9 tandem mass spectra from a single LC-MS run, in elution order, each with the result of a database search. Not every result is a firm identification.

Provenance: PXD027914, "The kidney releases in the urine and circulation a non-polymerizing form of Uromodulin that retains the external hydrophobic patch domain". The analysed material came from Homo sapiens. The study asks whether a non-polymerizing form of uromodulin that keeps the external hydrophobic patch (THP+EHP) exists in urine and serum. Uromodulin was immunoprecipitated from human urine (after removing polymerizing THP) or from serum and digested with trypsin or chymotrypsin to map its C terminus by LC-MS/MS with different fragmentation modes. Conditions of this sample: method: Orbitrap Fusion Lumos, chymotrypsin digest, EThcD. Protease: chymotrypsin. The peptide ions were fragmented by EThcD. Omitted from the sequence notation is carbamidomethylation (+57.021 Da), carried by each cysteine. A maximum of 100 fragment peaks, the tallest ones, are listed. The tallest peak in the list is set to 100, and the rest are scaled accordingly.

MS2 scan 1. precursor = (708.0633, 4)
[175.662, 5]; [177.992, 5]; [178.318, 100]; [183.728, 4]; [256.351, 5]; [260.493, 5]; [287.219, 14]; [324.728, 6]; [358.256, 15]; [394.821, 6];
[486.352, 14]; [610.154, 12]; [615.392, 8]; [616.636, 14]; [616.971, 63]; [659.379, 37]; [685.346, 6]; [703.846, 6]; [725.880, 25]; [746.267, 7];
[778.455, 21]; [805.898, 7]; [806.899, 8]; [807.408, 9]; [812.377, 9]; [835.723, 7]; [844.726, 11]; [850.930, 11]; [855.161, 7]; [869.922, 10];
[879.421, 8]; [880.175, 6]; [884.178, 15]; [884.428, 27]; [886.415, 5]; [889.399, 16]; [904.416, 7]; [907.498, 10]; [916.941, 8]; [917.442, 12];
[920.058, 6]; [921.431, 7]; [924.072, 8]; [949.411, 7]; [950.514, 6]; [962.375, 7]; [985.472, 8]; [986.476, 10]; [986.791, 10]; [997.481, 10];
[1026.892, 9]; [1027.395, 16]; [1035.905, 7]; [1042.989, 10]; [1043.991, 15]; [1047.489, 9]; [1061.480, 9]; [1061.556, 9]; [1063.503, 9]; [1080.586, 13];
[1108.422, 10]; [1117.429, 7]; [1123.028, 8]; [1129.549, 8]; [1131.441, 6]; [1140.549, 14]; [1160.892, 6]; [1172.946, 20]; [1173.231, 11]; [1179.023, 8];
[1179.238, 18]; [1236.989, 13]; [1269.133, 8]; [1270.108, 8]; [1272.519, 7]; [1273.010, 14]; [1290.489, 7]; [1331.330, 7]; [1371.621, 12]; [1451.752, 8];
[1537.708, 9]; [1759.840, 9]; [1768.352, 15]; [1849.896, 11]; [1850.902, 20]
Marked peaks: 746.267 (z6) | 962.375 (z16++) | 1026.892 (z17++ +E) | 1108.422 (z18++ +Y) | 1172.946 (z19++ +E) | 1236.989 (z20++ +K) | 1272.519 (z21++ +A) | 287.219 (c2 +RL) | 358.256 (c3 +A) | 486.352 (c4 +K) | 615.392 (c5 +E) | 778.455 (c6 +Y) | 907.498 (c7 +E) | 725.880 (c12++) | 805.898 (c13++ +C) | 921.431 (c15++ +CA) | 985.472 (c16++ +K) | 1042.989 (c17++ +D) | 835.723 (c21+++) | 1027.395 (z17++ M+1) | 1273.010 (z21++ M+1)
Suggested sequence: RLAKEYEATLEECCAKDDPHACY 99%
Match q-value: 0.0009; Species: Bos taurus; Order taken from the database: R1-L2, A8-E12, C14-A15, D18-A21, C22-Y23

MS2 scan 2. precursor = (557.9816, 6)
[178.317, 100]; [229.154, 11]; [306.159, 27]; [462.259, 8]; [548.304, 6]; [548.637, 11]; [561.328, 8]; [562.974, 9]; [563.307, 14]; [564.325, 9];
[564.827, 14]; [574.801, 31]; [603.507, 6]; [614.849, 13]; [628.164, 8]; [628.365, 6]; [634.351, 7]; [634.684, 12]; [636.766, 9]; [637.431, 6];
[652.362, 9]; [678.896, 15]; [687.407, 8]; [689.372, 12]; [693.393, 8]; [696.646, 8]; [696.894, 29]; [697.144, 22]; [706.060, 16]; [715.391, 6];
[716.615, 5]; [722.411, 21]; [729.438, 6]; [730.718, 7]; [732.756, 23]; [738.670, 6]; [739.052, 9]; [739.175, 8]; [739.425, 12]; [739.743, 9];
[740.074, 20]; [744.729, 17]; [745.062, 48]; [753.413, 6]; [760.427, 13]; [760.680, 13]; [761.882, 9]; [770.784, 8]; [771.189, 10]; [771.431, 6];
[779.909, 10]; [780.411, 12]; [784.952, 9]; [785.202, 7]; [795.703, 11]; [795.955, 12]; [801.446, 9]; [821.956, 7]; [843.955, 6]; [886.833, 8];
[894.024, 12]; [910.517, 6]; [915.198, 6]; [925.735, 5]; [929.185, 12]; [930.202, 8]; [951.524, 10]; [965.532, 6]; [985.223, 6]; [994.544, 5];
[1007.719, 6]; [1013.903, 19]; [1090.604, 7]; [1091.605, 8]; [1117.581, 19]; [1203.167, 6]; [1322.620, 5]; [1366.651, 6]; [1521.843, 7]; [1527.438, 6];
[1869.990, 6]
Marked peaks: 689.372 (z6) | 564.325 (z10++) | 614.849 (z11++ +T) | 678.896 (z12++ +K) | 722.411 (z13++ +S) | 732.756 (z20+++) | 306.159 (c2 +KC) | 462.259 (c3 +R) | 561.328 (c4 +V) | 574.801 (c10++) | 715.391 (c13++ +API) | 779.909 (c14++ +E) | 843.955 (c15++ +K) | 562.974 (c15+++) | 634.351 (c17+++ +TI) | 994.544 (c18++ +S) | 706.060 (c19+++ +K) | 739.743 (c20+++ +T) | 801.446 (c22+++ +KG) | 563.307 (c15+++ M+1) | 634.684 (c17+++ M+1) | 740.074 (c20+++ M+1) | 780.411 (c14++ M+1)
Suggested sequence: KCRVNSAAFPAPIEKTISKTKGRPKAPQVY 90%
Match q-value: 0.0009; Order taken from the database: K1-C2, N5-P10, A11-I13, T16-I17, K21-G22, R23-P24, K25-Y30

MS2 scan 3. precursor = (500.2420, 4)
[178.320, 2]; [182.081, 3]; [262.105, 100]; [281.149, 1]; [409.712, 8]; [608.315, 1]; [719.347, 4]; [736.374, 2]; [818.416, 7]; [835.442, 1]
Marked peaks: -
Suggested sequence: VTDLTKVHTECCHGDLL 60% / something unlisted 40%

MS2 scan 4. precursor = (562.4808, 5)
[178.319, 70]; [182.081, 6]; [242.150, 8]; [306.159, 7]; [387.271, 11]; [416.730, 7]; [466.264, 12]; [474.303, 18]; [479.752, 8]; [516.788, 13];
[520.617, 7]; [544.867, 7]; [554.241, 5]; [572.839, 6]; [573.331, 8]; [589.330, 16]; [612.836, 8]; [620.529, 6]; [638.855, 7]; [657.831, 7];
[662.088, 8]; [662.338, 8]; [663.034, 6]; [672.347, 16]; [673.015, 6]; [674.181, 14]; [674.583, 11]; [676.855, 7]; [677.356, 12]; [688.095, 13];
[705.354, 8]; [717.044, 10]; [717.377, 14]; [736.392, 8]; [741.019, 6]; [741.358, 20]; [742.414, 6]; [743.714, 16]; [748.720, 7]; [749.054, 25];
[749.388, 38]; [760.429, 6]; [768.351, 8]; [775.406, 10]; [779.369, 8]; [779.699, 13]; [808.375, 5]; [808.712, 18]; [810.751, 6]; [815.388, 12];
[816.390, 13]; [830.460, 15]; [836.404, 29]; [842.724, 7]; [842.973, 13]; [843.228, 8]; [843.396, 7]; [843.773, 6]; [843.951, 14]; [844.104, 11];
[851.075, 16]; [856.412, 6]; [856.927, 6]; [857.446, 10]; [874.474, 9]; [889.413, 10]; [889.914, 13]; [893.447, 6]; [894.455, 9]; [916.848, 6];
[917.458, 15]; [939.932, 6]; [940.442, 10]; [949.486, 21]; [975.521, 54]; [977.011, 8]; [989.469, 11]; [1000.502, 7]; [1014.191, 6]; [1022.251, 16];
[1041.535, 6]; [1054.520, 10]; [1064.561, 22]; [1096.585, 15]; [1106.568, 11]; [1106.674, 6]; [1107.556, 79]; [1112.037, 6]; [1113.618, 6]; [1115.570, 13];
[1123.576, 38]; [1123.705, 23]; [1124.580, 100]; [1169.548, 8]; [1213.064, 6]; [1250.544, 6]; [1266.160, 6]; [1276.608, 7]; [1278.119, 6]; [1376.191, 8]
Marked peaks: 182.081 (y1 +Y) | 856.412 (y22+++) | 1250.544 (z11) | 768.351 (z13++ +ER) | 889.413 (z15++ +LE) | 939.932 (z16++ +T) | 989.469 (z17++ +V) | 741.019 (z19+++ +DK) | 779.369 (z20+++ +D) | 808.375 (z21+++ +S) | 851.075 (z22+++ +K) | 242.150 (b2 +IQ) | 387.271 (c3 +IQK) | 474.303 (c4 +S) | 589.330 (c5 +D) | 416.730 (c7++ +DK) | 466.264 (c8++ +V) | 516.788 (c9++ +T) | 573.331 (c10++ +L) | 520.617 (c13+++ +EER) | 663.034 (c17+++) | 810.751 (c21+++) | 843.773 (c22+++ +V) | 977.011 (b17-NH3++) | 779.699 (z20+++ M+1) | 844.104 (c22+++ M+1) | 889.914 (z15++ M+1) | 940.442 (z16++ M+1)
Suggested sequence: IQKSDDKVTLEERLDKACEPGVDY 99%
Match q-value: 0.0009; Species: Homo sapiens; Order taken from the database: I1-Q2, D6-K7, E12-R13, L14-A17, C18-G21

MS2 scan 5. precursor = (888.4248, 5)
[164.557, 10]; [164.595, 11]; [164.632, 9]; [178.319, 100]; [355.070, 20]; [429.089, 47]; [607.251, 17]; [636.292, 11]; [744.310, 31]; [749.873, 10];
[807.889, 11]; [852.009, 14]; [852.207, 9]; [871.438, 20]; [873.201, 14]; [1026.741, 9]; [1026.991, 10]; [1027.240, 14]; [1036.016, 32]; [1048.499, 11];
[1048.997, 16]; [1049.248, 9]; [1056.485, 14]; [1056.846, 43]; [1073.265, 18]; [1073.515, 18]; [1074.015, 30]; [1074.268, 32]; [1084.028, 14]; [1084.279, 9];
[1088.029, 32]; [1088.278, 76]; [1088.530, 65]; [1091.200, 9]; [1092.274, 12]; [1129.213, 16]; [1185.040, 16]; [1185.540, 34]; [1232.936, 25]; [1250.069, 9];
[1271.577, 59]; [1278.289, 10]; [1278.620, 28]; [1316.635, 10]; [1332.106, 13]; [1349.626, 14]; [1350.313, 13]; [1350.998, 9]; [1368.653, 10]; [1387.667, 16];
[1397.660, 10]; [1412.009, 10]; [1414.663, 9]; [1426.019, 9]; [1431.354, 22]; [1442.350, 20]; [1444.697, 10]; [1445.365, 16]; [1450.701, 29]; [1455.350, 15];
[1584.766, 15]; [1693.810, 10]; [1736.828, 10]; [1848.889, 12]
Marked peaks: 1185.040 (z21++) | 1349.626 (z24++ +TVE) | 1584.766 (z28++) | 1056.846 (z28+++) | 1278.289 (z34+++) | 1316.635 (z35+++ +D) | 1048.499 (b26+++) | 607.251 (c5) | 744.310 (c6 +H) | 1056.485 (c9 +KPS) | 1271.577 (c11 +NT) | 636.292 (c11++) | 749.873 (c13++ +KV) | 871.438 (c15++ +DK) | 1036.016 (c18++ +TVE) | 1387.667 (c23++) | 1368.653 (c36+++) | 1397.660 (c37+++ +S) | 1185.540 (z21++ M+1) | 1278.620 (z34+++ M+1)
Suggested sequence: TCNVDHKPSNTKVDKTVERKCCVECPPCPAPPVAGPSVF 90%
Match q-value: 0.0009; Species: Homo sapiens; Order taken from the database: T1-V4, K7-S9, N10-T11, K12-V13, D14-K15, T16-E18, R19-V23, E24-P26, P27-P36, V38-F39

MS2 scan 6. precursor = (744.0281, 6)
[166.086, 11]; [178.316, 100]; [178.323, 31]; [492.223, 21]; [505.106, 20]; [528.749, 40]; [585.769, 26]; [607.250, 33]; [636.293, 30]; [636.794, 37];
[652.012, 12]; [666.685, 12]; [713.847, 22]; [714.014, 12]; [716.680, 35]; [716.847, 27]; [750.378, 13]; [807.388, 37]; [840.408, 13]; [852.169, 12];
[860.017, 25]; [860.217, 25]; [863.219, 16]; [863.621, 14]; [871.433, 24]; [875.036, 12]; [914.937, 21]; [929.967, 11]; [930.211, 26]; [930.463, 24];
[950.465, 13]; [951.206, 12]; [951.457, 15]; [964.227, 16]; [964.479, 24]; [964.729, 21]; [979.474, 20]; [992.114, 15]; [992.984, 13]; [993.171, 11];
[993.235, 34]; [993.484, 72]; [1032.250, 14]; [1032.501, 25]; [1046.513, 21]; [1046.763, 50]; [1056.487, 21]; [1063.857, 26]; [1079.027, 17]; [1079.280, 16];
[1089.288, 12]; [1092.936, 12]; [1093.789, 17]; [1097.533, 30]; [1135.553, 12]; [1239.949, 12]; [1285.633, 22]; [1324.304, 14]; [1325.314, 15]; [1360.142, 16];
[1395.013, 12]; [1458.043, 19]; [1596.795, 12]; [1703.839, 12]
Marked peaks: 166.086 (y1 +F) | 993.484 (y27+++) | 1360.142 (z25++) | 1063.857 (z29+++) | 1097.533 (z30+++ +T) | 1135.553 (z31+++ +N) | 492.223 (c4) | 607.250 (c5 +D) | 1056.487 (c9) | 528.749 (c9++) | 585.769 (c10++ +N) | 636.293 (c11++ +T) | 807.388 (c14++ +KVD) | 871.433 (c15++ +K) | 1324.304 (c35+++) | 1046.513 (b18-NH3++) | 636.794 (c11++ M+1)
Suggested sequence: TCNVDHKPSNTKVDKRVESKYGPPCPSCPAPEFLGGPSVF 90%
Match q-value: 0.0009; Species: Homo sapiens; Order taken from the database: T1-V4, H6-S9, K12-V13, R16-G35, G36-V39

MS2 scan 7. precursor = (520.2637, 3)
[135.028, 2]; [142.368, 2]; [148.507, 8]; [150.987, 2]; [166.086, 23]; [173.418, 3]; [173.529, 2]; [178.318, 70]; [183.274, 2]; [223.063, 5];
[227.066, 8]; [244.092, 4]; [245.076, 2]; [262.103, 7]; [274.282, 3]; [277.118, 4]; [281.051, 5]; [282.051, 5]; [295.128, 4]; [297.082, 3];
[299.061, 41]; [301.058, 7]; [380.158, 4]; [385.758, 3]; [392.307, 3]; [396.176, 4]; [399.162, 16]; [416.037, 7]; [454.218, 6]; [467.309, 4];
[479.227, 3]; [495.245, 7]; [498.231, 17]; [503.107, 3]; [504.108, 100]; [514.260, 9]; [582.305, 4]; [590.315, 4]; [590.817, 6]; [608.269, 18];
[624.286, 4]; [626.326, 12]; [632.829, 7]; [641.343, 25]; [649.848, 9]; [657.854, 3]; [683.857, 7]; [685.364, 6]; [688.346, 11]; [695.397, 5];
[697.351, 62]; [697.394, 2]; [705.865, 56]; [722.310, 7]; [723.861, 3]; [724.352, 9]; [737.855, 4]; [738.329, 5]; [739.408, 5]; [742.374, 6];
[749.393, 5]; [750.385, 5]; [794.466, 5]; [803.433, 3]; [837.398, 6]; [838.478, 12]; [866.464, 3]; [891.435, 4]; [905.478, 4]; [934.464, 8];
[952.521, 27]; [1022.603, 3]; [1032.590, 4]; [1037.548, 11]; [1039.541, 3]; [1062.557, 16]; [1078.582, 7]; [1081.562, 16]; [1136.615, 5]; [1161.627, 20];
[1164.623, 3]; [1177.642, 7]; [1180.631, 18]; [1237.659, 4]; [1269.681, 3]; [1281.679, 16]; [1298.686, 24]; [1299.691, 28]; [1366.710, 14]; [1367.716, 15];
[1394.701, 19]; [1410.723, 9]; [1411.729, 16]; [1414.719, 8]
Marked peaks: 166.086 (y1 +F) | 295.128 (y2 +E) | 396.176 (y3 +T) | 495.245 (y4 +V) | 624.286 (y5 +E) | 738.329 (y6 +N) | 837.398 (y7 +V) | 1078.582 (y9 +KL) | 1177.642 (y10 +V) | 657.854 (y11++ +H) | 380.158 (z3 +TEF) | 479.227 (z4 +V) | 608.269 (z5 +E) | 722.310 (z6 +N) | 934.464 (z8 +LV) | 1062.557 (z9 +K) | 1161.627 (z10 +V) | 1298.686 (z11 +H) | 649.848 (z11++) | 245.076 (b2 +ED) | 582.305 (b10++) | 632.829 (b11++ +T) | 697.351 (b12++ +E) | 262.103 (c2 +ED) | 399.162 (c3 +H) | 498.231 (c4 +V) | 626.326 (c5 +K) | 739.408 (c6 +L) | 838.478 (c7 +V) | 952.521 (c8 +N) | 1081.562 (c9 +E) | 1180.631 (c10 +V) | 590.817 (c10++) | 1281.679 (c11 +T) | 641.343 (c11++) | 1410.723 (c12 +E) | 705.865 (c12++) | 277.118 (y2-H2O) | 1411.729 (y12-H2O) | 1299.691 (z11+H) | 1414.719 (z12+H) | 227.066 (b2-H2O) | 803.433 (b7-H2O) | 688.346 (b12-H2O++) | 514.260 (prec-H2O+++) | 244.092 (NE internal)
Suggested sequence: EDHVKLVNEVTEF 99%
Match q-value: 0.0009; Species: Homo sapiens; Order taken from the database: E1-D2

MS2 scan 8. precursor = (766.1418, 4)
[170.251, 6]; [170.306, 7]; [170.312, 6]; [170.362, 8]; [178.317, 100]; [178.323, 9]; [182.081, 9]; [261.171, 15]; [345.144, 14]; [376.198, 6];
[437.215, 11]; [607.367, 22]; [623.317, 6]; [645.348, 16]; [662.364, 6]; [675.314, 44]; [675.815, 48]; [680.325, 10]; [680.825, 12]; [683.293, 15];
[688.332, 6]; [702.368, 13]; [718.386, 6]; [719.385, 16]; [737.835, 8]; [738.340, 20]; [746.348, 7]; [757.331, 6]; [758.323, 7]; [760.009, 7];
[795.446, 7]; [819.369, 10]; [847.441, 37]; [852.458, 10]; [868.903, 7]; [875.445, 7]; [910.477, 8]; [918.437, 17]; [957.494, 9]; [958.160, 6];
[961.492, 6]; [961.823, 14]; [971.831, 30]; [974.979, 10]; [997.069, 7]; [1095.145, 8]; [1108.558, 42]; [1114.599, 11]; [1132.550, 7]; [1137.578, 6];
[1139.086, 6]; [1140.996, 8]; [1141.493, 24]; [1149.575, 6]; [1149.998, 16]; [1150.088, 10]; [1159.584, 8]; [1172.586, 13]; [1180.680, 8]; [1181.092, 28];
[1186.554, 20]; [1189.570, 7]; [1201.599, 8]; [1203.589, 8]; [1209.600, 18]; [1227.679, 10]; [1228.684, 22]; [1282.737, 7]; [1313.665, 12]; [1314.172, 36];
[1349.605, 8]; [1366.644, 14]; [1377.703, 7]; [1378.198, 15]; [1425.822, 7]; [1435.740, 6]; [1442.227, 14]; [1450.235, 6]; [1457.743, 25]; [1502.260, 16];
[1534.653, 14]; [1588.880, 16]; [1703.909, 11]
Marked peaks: 718.386 (y6) | 688.332 (y12++) | 680.325 (z12++) | 737.835 (z13++ +D) | 819.369 (z14++ +Y) | 868.903 (z15++ +V) | 918.437 (z16++ +V) | 974.979 (z17++ +L) | 1108.558 (z20++ +APV) | 1313.665 (z24++) | 1377.703 (z25++ +Q) | 961.492 (z26+++ +Q) | 1172.586 (b21++) | 437.215 (c3 +YQQ) | 662.364 (c5 +KP) | 719.385 (c6 +G) | 847.441 (c7 +Q) | 1114.599 (c10 +APV) | 1227.679 (c11 +L) | 1425.822 (c13 +VV) | 1588.880 (c14 +Y) | 1703.909 (c15 +D) | 852.458 (c15++) | 1137.578 (c20++) | 1181.092 (c21++ +S) | 1209.600 (c22++ +G) | 971.831 (c26+++) | 680.825 (z12++ M+1) | 961.823 (z26+++ M+1) | 1314.172 (z24++ M+1) | 1378.198 (z25++ M+1)
Suggested sequence: YQQKPGQAPVLVVYDDSDRPSGIPERF 99%
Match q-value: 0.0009; Species: Homo sapiens; Order taken from the database: K4-P5, A8-V10, D16-P20, I23-R26

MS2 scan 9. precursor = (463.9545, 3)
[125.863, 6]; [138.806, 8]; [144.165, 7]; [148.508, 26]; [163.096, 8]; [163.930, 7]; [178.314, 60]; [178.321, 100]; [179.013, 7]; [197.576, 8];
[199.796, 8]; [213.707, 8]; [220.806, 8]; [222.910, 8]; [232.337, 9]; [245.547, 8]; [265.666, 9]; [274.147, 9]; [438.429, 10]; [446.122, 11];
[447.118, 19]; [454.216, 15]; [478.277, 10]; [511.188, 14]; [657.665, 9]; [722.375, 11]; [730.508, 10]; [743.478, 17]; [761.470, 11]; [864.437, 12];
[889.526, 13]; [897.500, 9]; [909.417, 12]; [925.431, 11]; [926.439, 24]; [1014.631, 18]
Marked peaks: 478.277 (z4) | 761.470 (z7 +LGI) | 889.526 (z8 +Q) | 743.478 (c7) | 1014.631 (c10 +GIT)
Suggested sequence: KSVLGQLGITKVF 90%
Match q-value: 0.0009; Species: Homo sapiens; Order taken from the database: K1-G5, G8-I9, K11-F13